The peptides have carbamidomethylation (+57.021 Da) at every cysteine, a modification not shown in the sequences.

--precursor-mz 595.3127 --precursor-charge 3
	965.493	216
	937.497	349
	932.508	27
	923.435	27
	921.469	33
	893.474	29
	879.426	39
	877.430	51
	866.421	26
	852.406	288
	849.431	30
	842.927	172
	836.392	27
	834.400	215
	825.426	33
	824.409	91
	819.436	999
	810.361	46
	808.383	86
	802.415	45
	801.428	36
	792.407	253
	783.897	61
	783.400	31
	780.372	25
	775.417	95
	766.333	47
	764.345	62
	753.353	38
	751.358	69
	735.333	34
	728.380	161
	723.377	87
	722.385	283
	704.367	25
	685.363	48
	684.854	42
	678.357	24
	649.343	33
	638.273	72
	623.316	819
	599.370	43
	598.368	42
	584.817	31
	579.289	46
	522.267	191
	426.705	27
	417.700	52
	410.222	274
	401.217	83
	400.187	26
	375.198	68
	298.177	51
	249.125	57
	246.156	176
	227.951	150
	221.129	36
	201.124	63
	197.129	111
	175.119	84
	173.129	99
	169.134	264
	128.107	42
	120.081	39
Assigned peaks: 175.119 y1 +R | 246.156 y2 +A | 375.198 y3 +E | 522.267 y4 +F | 623.316 y5 +T | 722.385 y6 +V | 819.436 y7 +P | 410.222 y7++ | 649.343 y11++ | 684.854 y12++ +A | 728.380 y13++ +S | 792.407 y14++ +Q | 842.927 y15++ +T | 201.124 b2 +VT | 638.273 b6 | 751.358 b7 +I | 852.406 b8 +T | 965.493 b9 +I | 704.367 y6-H2O | 801.428 y7-H2O | 802.415 y7-NH3 | 401.217 y7-H2O++ | 783.400 y14-H2O++ | 783.897 y14-NH3++ | 834.400 b8-H2O | 173.129 a2 | 824.409 a8 | 937.497 a9 | 169.134 int. PV-CO | 197.129 int. PV | 221.129 int. TF-CO | 249.125 int. TF | 298.177 int. PVT | 120.081 imm. F
Sequence: VTQSAEITIPVTFEAR and a sodium ion in place of a proton (+21.982 Da), position not fixed by the fragments (confidence 90%)
Observed mass: 1782.916 Da

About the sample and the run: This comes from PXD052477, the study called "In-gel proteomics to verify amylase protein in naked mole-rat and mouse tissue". The study covers Mus musculus and Heterocephalus glaber. The sample: extract: in-gel tryptic digest. Digestion: trypsin. Precursors were fragmented using HCD; instrument: Orbitrap Exploris 480.